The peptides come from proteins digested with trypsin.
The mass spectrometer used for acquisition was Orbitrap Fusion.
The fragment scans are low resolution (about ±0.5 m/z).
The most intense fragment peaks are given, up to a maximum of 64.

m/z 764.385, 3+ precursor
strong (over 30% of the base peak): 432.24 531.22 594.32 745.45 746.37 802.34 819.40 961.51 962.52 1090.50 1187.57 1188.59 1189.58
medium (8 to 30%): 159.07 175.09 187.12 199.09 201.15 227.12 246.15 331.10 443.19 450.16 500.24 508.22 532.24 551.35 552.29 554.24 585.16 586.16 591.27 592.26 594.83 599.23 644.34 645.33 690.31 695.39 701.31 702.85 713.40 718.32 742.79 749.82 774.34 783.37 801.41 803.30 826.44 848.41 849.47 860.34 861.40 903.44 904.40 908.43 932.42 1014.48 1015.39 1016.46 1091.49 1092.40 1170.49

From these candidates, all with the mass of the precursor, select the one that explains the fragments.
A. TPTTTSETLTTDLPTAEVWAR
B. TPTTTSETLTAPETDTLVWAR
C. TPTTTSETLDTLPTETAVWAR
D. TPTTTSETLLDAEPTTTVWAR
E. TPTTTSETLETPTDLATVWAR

Chosen: B (TPTTTSETLTAPETDTLVWAR). The matched b and y ions number 9 for A, 15 for B, 8 for C, 8 for D and 8 for E.

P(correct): 99%
Peak labels: 1187.57 [y_10+] | 1188.59 [y_10+ isotope] | 961.51 [y_8+] | 745.45 [y_6+] | 962.52 [y_8+ isotope] | 1090.50 [y_9+] | 432.24 [y_3+] | 594.32 [y_10++] | 746.37 [y_6+ isotope] | 531.22 [y_4+] | 819.40 [b_8+] | 718.32 [b_7+] | 1091.49 [y_9+ isotope] | 801.41 [b_8-H2O+] | 199.09 [b_2+] | 860.34 [y_7+] | 508.22 [b_10-H2O++] | 175.09 [y_1+] | 644.34 [y_5+] | 690.31 [a_7+] | 904.40 [a_9+] | 774.34 [b_15++] | 861.40 [y_7+ isotope] | 159.07 [imm. W] | 246.15 [y_2+] | 932.42 [b_9+] | 1014.48 [b_19-H2O++]